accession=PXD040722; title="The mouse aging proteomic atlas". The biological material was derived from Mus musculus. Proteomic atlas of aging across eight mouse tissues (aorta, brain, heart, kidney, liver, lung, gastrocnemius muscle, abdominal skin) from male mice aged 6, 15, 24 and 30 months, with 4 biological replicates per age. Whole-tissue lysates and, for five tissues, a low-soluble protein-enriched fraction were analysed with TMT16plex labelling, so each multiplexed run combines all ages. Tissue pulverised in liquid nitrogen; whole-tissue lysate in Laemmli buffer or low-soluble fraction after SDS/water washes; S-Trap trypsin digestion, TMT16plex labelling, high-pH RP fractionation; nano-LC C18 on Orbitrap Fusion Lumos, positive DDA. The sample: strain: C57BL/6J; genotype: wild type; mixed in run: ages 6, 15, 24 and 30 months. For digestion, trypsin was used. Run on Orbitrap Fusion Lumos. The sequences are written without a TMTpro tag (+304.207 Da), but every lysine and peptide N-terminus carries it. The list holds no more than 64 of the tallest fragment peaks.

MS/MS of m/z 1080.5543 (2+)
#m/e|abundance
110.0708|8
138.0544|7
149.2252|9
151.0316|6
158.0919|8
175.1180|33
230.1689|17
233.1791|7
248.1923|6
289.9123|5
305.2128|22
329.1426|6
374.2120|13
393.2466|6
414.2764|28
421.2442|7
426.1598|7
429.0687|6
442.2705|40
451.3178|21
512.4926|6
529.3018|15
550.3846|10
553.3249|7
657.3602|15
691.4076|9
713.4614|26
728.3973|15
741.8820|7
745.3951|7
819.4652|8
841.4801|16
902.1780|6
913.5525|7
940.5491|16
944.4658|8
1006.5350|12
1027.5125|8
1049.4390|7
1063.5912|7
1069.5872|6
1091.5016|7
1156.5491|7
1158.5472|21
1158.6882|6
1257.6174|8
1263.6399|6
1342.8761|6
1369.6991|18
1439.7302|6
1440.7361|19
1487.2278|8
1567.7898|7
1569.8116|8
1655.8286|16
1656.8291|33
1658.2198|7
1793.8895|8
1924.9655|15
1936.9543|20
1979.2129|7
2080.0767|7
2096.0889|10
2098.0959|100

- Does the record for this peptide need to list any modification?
  Yes, it has oxidation on M8.

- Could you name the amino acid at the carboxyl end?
  R = arginine.

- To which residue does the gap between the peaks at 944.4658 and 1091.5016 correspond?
  The interval measures 147.0358 and matches methionine (M) with oxidation, residue mass 147.0354.

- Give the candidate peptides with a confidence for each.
  HSQALVEM[Oxidation]AEQLEQAR, 99%

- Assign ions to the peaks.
  H immonium 110.0708, y1-NH3 158.0919, y1 175.1180, tag ion 305.2128, internal AEQ 329.1426, y3 374.2120, a1 414.2764, b1 442.2705, b2 529.3018, b3 657.3602, b4 728.3973, b5 841.4801, b6 940.5491, y8 944.4658, y9-CH4SO 1027.5125, b7 1069.5872, y9 1091.5016, y10-CH4SO 1156.5491, y13-CH4SO 1439.7302, y14-CH4SO 1567.7898

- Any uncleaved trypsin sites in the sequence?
  It has none.

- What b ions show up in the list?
  b1, b2, b3, b4, b5, b6 and b7.

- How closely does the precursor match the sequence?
  Error in ppm: -1.2 (calculated m/z 1080.5556).

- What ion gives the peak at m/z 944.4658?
  At m/z 944.4658 the ion is y8, which denotes the last 8 residues (AEQLEQAR), charge 1+.